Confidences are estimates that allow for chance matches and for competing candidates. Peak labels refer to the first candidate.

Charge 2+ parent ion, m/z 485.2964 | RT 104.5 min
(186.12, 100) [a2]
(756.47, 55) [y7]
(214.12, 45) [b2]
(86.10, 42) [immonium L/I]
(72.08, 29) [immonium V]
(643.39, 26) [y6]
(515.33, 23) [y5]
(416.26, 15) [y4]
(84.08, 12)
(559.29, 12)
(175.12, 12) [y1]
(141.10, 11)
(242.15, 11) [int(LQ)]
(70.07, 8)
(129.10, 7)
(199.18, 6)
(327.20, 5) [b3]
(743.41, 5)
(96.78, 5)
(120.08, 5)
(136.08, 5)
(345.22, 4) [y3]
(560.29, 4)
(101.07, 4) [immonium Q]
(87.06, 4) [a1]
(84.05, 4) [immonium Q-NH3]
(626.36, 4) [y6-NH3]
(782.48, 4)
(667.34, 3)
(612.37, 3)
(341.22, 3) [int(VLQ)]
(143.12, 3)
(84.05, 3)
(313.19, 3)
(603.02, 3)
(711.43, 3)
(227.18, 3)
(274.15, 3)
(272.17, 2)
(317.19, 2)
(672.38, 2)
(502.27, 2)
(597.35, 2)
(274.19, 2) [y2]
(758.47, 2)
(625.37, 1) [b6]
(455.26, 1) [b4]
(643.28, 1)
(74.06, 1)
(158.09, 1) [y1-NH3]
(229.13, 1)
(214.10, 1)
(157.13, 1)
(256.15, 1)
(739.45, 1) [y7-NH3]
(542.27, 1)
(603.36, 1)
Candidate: [Carbamidomethyl]-GVLQVAAVR, moderate, 65%; alternatively other, very low, 35%

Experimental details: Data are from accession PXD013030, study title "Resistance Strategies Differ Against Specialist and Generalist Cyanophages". Conditions of this sample: organism: Synechococcus; treatment: cyanophage infection. The peptides come from proteins digested with trypsin. The peptide ions were fragmented by HCD; the mass spectrometer was Q Exactive.